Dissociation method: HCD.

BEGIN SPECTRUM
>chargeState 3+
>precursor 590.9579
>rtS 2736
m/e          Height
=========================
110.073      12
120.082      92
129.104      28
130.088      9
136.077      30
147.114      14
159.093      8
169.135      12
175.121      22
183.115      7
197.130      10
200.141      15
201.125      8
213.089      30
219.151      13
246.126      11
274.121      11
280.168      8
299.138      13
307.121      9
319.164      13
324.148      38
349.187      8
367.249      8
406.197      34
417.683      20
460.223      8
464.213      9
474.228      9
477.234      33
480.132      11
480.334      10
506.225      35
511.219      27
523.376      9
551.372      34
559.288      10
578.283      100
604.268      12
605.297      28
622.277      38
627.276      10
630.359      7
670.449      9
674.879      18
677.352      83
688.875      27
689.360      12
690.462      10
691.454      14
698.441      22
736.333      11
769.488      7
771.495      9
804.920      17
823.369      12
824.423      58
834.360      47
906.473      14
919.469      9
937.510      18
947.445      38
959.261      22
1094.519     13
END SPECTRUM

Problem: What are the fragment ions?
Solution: y1 147.11, y3 319.16, y4 406.20, y5 477.23, y6 578.28, y7 677.35, y8 824.42, y9 937.51, b2 324.15, b5 622.28, b7 834.36, b7++ 417.68, b8 947.45, b8++ 474.23, b9 1094.52, y1-H2O 129.10, y1-NH3 130.09, b5-H2O 604.27, internal-VT-H2O 183.12, internal-VT 201.13, internal-PD 213.09, internal-PSN 299.14, internal-PSNPD 511.22, immonium H 110.07, immonium F 120.08, immonium W 159.09

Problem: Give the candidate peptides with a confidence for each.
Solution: WHPSNPDLFVTASGDK
P(correct): 99%

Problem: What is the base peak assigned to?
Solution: Ion: y6. m/z: 578.283. Corresponds to the last 6 residues (TASGDK), charge 1+.

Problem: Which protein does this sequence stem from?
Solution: THO complex subunit 3 (THOC3, Q96J01), residues 107 to 122.

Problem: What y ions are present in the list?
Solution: y1, y3, y4, y5, y6, y7, y8 and y9.

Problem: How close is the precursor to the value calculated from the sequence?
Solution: The calculated m/z is 590.9530, so the error is +8.2 ppm.